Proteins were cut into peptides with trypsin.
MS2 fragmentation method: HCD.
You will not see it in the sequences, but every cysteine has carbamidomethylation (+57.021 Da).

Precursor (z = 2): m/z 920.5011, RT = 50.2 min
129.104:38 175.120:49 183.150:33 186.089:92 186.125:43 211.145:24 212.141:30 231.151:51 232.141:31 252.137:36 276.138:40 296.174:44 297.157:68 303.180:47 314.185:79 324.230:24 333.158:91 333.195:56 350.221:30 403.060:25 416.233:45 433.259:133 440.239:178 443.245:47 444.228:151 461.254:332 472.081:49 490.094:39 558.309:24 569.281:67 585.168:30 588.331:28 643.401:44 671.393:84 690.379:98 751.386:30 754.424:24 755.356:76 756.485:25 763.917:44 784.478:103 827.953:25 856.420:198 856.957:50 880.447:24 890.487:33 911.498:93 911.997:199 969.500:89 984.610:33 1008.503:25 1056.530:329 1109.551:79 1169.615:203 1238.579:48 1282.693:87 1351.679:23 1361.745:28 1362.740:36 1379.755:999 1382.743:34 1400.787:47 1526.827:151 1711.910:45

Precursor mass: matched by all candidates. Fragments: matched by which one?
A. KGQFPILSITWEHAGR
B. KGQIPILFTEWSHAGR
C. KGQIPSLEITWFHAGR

Choice A (KGQFPILSITWEHAGR). The matched b and y ions number 22 for A, 10 for B and 10 for C.

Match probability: 99%
Ions assigned: 175.120: y1 | 183.150: internal PI-CO | 186.089: internal GQ | 186.125: b2 | 211.145: internal PI | 232.141: y2 | 276.138: internal QF | 296.174: b3-H2O | 297.157: b3-NH3 | 303.180: y3 | 314.185: b3 | 324.230: internal PIL | 333.158: internal GQF | 433.259: a4 | 440.239: y4 | 443.245: b4-H2O | 444.228: b4-NH3 | 461.254: b4 | 558.309: b5 | 569.281: y5 | 643.401: a6 | 671.393: b6 | 690.379: y12²⁺ | 756.485: a7 | 763.917: y13²⁺ | 784.478: b7 | 827.953: y14²⁺ | 856.420: y7 | 911.498: p-H2O²⁺ | 911.997: p-NH3²⁺ | 969.500: y8 | 1056.530: y9 | 1169.615: y10 | 1282.693: y11 | 1361.745: y12-H2O | 1362.740: y12-NH3 | 1379.755: y12 | 1526.827: y13 | 1711.910: y15